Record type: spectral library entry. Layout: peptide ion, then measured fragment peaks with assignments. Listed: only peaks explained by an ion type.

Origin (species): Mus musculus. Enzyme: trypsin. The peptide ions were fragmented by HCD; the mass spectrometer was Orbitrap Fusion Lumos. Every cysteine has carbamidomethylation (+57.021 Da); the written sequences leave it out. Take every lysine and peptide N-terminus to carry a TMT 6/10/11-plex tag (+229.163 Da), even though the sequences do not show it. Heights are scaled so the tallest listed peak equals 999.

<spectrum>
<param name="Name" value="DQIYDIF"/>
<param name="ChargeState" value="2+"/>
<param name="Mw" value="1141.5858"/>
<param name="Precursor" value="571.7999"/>
<peaks>
  <Peak mz="120.081" intensity="82" label="immonium F"/>
  <Peak mz="136.076" intensity="145" label="immonium Y"/>
  <Peak mz="166.086" intensity="125" label="y1"/>
  <Peak mz="230.170" intensity="115" label="intact tag"/>
  <Peak mz="251.102" intensity="18" label="internal YD-CO"/>
  <Peak mz="279.097" intensity="108" label="internal YD"/>
  <Peak mz="279.170" intensity="32" label="y2"/>
  <Peak mz="345.197" intensity="179" label="b1"/>
  <Peak mz="445.260" intensity="91" label="a2"/>
  <Peak mz="473.255" intensity="673" label="b2"/>
  <Peak mz="558.344" intensity="221" label="a3"/>
  <Peak mz="569.313" intensity="20" label="b3-NH3"/>
  <Peak mz="586.339" intensity="477" label="b3"/>
  <Peak mz="721.408" intensity="39" label="a4"/>
  <Peak mz="749.402" intensity="127" label="b4"/>
  <Peak mz="847.403" intensity="18" label="b5-NH3"/>
  <Peak mz="864.429" intensity="999" label="b5"/>
</peaks>
</spectrum>
Confidence: very high, 99%

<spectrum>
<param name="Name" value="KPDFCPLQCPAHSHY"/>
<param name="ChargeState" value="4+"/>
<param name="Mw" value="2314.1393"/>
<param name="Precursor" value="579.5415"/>
<peaks>
  <Peak mz="110.071" intensity="46" label="immonium H"/>
  <Peak mz="120.081" intensity="52" label="immonium F"/>
  <Peak mz="133.043" intensity="79" label="immonium C(cam)"/>
  <Peak mz="136.076" intensity="39" label="immonium Y"/>
  <Peak mz="225.098" intensity="103" label="internal HS"/>
  <Peak mz="230.170" intensity="120" label="intact tag"/>
  <Peak mz="294.217" intensity="53" label="b1(2+)"/>
  <Peak mz="319.140" intensity="138" label="y2"/>
  <Peak mz="339.203" intensity="41" label="internal PLQ"/>
  <Peak mz="400.257" intensity="759" label="b3(2+)"/>
  <Peak mz="406.172" intensity="92" label="y3"/>
  <Peak mz="473.791" intensity="472" label="b4(2+)"/>
  <Peak mz="530.246" intensity="41" label="internal PAHSH"/>
  <Peak mz="543.231" intensity="97" label="y4"/>
  <Peak mz="553.806" intensity="999" label="b5(2+)"/>
  <Peak mz="587.427" intensity="80" label="b1"/>
  <Peak mz="602.333" intensity="110" label="b6(2+)"/>
  <Peak mz="658.875" intensity="199" label="b7(2+)"/>
  <Peak mz="711.320" intensity="212" label="y6"/>
  <Peak mz="722.904" intensity="68" label="b8(2+)"/>
  <Peak mz="871.350" intensity="50" label="y7"/>
  <Peak mz="982.384" intensity="70" label="y8-NH3"/>
</peaks>
</spectrum>
Confidence: very high, 99%

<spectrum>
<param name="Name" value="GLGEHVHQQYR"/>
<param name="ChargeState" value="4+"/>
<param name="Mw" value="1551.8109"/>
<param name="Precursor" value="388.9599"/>
<peaks>
  <Peak mz="110.071" intensity="415" label="immonium H"/>
  <Peak mz="136.076" intensity="134" label="immonium Y"/>
  <Peak mz="158.092" intensity="168" label="y1-NH3"/>
  <Peak mz="175.119" intensity="487" label="y1"/>
  <Peak mz="209.140" intensity="369" label="internal HV-CO"/>
  <Peak mz="230.170" intensity="453" label="intact tag"/>
  <Peak mz="237.134" intensity="262" label="internal HV"/>
  <Peak mz="249.098" intensity="178" label="internal EH-H2O"/>
  <Peak mz="259.197" intensity="267" label="a1"/>
  <Peak mz="267.109" intensity="108" label="internal EH"/>
  <Peak mz="287.191" intensity="999" label="b1"/>
  <Peak mz="306.119" intensity="105" label="internal GEH-H2O"/>
  <Peak mz="321.156" intensity="120" label="y2-NH3"/>
  <Peak mz="324.130" intensity="155" label="internal GEH"/>
  <Peak mz="338.182" intensity="317" label="y2"/>
  <Peak mz="362.203" intensity="193" label="b5(2+)"/>
  <Peak mz="366.182" intensity="121" label="y5(2+)"/>
  <Peak mz="372.281" intensity="339" label="a2"/>
  <Peak mz="400.275" intensity="390" label="b2"/>
  <Peak mz="449.214" intensity="235" label="y3-NH3"/>
  <Peak mz="457.297" intensity="539" label="b3"/>
  <Peak mz="466.241" intensity="210" label="y3"/>
  <Peak mz="558.345" intensity="282" label="a4"/>
  <Peak mz="586.339" intensity="777" label="b4"/>
  <Peak mz="594.299" intensity="252" label="y4"/>
  <Peak mz="695.403" intensity="163" label="a5"/>
  <Peak mz="714.331" intensity="83" label="y5-NH3"/>
  <Peak mz="723.398" intensity="236" label="b5"/>
  <Peak mz="731.358" intensity="300" label="y5"/>
  <Peak mz="830.426" intensity="82" label="y6"/>
</peaks>
</spectrum>
Confidence: very high, 99%

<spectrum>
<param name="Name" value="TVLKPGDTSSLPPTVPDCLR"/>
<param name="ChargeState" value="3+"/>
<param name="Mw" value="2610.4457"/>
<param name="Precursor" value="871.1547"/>
<peaks>
  <Peak mz="175.119" intensity="218" label="y1"/>
  <Peak mz="213.087" intensity="84" label="internal PD"/>
  <Peak mz="230.170" intensity="999" label="intact tag"/>
  <Peak mz="278.150" intensity="93" label="internal PPT-H2O"/>
  <Peak mz="296.160" intensity="143" label="internal PPT"/>
  <Peak mz="303.222" intensity="114" label="a1"/>
  <Peak mz="331.217" intensity="309" label="b1"/>
  <Peak mz="373.117" intensity="205" label="internal PDC"/>
  <Peak mz="395.228" intensity="112" label="internal SLPP"/>
  <Peak mz="402.291" intensity="128" label="a2"/>
  <Peak mz="430.286" intensity="338" label="b2"/>
  <Peak mz="448.233" intensity="606" label="y3"/>
  <Peak mz="450.817" intensity="314" label="b4(2+)"/>
  <Peak mz="479.245" intensity="88" label="y8(2+)"/>
  <Peak mz="543.369" intensity="270" label="b3"/>
  <Peak mz="585.367" intensity="452" label="b7(2+)"/>
  <Peak mz="643.286" intensity="184" label="y5-NH3"/>
  <Peak mz="660.312" intensity="472" label="y5"/>
  <Peak mz="679.407" intensity="191" label="b9(2+)"/>
  <Peak mz="713.916" intensity="212" label="b10-H2O(2+)"/>
  <Peak mz="722.922" intensity="289" label="b10(2+)"/>
  <Peak mz="759.382" intensity="115" label="y6"/>
  <Peak mz="900.627" intensity="233" label="b4"/>
  <Peak mz="957.480" intensity="389" label="y8"/>
  <Peak mz="1037.513" intensity="97" label="y9-NH3"/>
  <Peak mz="1054.534" intensity="735" label="y9"/>
  <Peak mz="1442.734" intensity="97" label="y13"/>
  <Peak mz="1443.737" intensity="105" label="y13 isotope"/>
  <Peak mz="1711.824" intensity="166" label="y16"/>
  <Peak mz="1712.821" intensity="196" label="y16 isotope"/>
</peaks>
</spectrum>
Confidence: very high, 99%

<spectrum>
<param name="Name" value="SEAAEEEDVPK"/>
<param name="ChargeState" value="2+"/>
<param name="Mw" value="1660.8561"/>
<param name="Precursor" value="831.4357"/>
<peaks>
  <Peak mz="230.170" intensity="772" label="intact tag"/>
  <Peak mz="289.207" intensity="87" label="a1"/>
  <Peak mz="317.202" intensity="191" label="b1"/>
  <Peak mz="330.129" intensity="50" label="internal AEE"/>
  <Peak mz="374.120" intensity="39" label="internal EED"/>
  <Peak mz="376.275" intensity="317" label="y1"/>
  <Peak mz="418.250" intensity="94" label="a2"/>
  <Peak mz="446.244" intensity="321" label="b2"/>
  <Peak mz="473.328" intensity="976" label="y2"/>
  <Peak mz="489.287" intensity="91" label="a3"/>
  <Peak mz="517.282" intensity="278" label="b3"/>
  <Peak mz="560.321" intensity="48" label="a4"/>
  <Peak mz="572.396" intensity="310" label="y3"/>
  <Peak mz="588.320" intensity="241" label="b4"/>
  <Peak mz="687.424" intensity="62" label="y4"/>
  <Peak mz="689.365" intensity="60" label="a5"/>
  <Peak mz="717.361" intensity="284" label="b5"/>
  <Peak mz="846.403" intensity="142" label="b6"/>
  <Peak mz="945.511" intensity="55" label="y6"/>
  <Peak mz="975.444" intensity="86" label="b7"/>
  <Peak mz="1072.462" intensity="94" label="b8-H2O"/>
  <Peak mz="1090.473" intensity="999" label="b8"/>
  <Peak mz="1161.545" intensity="87" label="a9"/>
  <Peak mz="1189.541" intensity="79" label="b9"/>
</peaks>
</spectrum>
Confidence: very high, 99%